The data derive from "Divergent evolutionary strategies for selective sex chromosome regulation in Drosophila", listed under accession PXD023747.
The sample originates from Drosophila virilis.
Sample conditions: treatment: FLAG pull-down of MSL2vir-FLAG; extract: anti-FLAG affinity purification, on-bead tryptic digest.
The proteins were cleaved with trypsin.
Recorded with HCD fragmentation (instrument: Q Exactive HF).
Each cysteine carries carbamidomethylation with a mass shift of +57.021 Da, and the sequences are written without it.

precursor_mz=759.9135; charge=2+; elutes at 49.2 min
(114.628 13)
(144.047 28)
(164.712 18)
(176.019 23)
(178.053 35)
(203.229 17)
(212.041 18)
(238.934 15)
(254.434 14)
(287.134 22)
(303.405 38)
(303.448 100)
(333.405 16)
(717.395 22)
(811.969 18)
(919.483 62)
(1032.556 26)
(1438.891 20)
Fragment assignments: 717.40 y9, 919.48 y11, 1032.56 y12, 287.13 b3
Interpretation: TGQTVLTTSGAAAAAAK
Confidence: 90%
Calculated mass: 1517.8049 Da
Precursor mass error: +4.9 ppm
Matched intensity: 26%
Bond coverage: 4 of 16
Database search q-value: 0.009
Protein match: Uncharacterized protein, isoform C (Dvir\GJ20060, A0A0Q9W5W0)
Measured neutral mass: 1517.812 Da
Stretches of unproven order: T1-Q3, T4-V5, S9-K17